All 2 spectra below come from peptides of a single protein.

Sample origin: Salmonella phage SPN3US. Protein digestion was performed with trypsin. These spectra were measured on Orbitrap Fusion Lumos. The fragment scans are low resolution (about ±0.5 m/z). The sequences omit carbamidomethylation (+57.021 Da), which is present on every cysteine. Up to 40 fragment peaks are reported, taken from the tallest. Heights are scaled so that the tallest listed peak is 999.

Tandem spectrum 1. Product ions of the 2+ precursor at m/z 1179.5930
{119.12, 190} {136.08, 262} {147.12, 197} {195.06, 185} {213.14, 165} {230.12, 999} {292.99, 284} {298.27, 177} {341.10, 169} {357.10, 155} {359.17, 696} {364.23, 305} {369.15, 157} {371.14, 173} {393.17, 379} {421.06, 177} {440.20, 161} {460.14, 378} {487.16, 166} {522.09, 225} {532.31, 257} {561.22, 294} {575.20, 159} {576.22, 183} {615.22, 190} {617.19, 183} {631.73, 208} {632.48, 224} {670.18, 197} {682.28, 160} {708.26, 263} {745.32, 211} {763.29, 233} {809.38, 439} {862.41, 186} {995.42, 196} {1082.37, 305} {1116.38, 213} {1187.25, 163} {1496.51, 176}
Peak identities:
y1: 147.12
y3: 359.17
y4: 460.14
y5: 561.22
y6: 708.26
y7: 809.38
y9: 995.42
y10: 1082.37
b2: 230.12
b3: 393.17
b4: 522.09
b7: 763.29
b8: 862.41
y3-18: 341.10
b2-17: 213.14
b5-18: 575.20
b5-17: 576.22
b7-18: 745.32
imm(Y): 136.08
Best candidate: TQYEAGLVTEALSSVTFTTPDK
Estimated probability: 99%

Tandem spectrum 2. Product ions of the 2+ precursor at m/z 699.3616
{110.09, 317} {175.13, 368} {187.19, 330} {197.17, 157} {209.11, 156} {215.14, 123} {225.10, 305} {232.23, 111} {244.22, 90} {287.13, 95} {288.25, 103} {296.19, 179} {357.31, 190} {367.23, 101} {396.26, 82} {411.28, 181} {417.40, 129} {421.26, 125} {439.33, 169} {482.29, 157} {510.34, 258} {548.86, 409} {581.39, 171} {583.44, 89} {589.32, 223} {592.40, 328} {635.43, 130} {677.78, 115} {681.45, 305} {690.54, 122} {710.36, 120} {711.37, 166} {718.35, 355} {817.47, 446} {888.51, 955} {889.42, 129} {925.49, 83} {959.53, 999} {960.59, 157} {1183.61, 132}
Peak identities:
y1: 175.13
y2: 232.23
y5: 589.32
y6: 718.35
y7: 817.47
y8: 888.51
y9: 959.53
y10(2+): 548.86
y11: 1183.61
y11(2+): 592.40
b2: 215.14
b4: 439.33
b5: 510.34
b6: 581.39
y11-18(2+): 583.44
b2-18: 197.17
b4-18: 421.26
a2: 187.19
a4: 411.28
a5: 482.29
p-18(2+): 690.54
imm(H): 110.09
y8 M+1: 889.42
y9 M+1: 960.59
Best candidate: TLSHAAVETQQGR
Estimated probability: 99%

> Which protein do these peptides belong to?
Putative virion structural protein 24 (SPN3US_0255, G5DEZ8).

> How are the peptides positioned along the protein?
TLSHAAVETQQGR (92-104), TQYEAGLVTEALSSVTFTTPDK (108-129).

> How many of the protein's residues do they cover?
Together they cover 35 out of 291 residues (12%).